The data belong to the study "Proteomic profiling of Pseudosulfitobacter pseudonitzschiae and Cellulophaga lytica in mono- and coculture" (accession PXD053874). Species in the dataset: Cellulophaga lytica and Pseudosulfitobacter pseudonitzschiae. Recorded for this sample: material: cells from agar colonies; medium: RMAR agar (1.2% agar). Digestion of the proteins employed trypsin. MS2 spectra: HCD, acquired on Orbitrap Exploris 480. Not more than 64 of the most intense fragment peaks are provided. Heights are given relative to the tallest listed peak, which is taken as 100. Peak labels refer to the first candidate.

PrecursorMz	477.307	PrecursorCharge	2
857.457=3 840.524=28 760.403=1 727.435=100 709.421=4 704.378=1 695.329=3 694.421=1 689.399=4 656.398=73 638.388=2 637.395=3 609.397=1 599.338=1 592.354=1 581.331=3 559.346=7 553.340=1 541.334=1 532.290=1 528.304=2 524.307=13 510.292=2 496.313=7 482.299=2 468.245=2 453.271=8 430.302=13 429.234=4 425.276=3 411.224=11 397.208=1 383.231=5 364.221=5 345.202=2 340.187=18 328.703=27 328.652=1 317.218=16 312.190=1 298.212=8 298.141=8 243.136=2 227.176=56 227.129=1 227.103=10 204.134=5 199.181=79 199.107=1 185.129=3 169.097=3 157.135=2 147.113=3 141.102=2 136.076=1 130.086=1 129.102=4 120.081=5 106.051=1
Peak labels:
y1: 147.11
y2: 204.13
y3: 317.22
y4: 430.30
y5: 559.35
y6: 656.40
y6++: 328.70
y7: 727.44
y7++: 364.22
y8: 840.52
b2: 227.18
b3: 298.21
b5: 524.31
b6: 637.40
y1-H2O: 129.10
y1-NH3: 130.09
y5-H2O: 541.33
y6-H2O: 638.39
y7-H2O: 709.42
a2: 199.18
a5: 496.31
a6: 609.40
internal AP-CO: 141.10
internal LA-CO: 157.14
internal AP: 169.10
internal LA: 185.13
internal PE-CO: 199.11
internal PE: 227.10
internal EI: 243.14
internal APE: 298.14
internal PEI: 340.19
internal LAPE: 411.22
internal PEIL: 453.27
internal PEILG: 510.29
Possible peptides:
1. ILAPEILGK 99%
Explained intensity: 91%
Bonds covered: 8 of 8
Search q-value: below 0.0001
Protein's organism: Cellulophaga lytica